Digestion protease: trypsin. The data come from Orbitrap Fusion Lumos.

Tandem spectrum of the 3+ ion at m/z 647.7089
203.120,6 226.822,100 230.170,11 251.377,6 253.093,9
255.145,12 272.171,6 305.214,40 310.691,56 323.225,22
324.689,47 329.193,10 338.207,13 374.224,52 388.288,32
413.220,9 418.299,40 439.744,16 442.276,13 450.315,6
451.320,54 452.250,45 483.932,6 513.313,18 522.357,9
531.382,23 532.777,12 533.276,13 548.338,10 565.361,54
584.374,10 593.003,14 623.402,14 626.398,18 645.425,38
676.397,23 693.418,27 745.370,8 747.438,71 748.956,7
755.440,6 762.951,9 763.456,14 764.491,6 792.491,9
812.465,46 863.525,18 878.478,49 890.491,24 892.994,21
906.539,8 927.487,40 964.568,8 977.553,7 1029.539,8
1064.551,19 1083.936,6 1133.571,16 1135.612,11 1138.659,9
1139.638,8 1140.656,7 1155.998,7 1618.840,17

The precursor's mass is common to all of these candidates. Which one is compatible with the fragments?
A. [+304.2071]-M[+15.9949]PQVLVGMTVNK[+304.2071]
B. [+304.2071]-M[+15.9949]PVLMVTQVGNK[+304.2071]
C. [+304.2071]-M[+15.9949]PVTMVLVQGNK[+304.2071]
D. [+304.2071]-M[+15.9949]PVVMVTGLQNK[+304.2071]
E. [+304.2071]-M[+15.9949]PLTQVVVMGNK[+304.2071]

Answer: D
Looking at matched b and y ions, we get 3 for A, 3 for B, 3 for C, 10 for D and 3 for E.

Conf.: confident, 99%
Peak annotations:
m/z 747.438: b4
m/z 565.361: y2
m/z 451.320: y1
m/z 878.478: b5
m/z 452.250: b1
m/z 305.214: cleaved tag
m/z 693.418: y3
m/z 676.397: y3-NH3
m/z 863.525: y5
m/z 1135.612: b8
m/z 584.374: b3-CH4SO
m/z 548.338: y2-NH3
m/z 964.568: y6
m/z 977.553: b6
Probable co-eluting peptide: [+304.2071]-LINFNK[+304.2071]GEHDGELAIGPR, charge 4, m/z 647.87; its peaks: y2 272.171, y3 329.193, y4 442.276, y5 513.313, b2 531.382, y6 626.398, b3 645.425, y7 755.440, b4 792.491, y8 812.465, b5 906.539, y9 927.487, y10 1064.551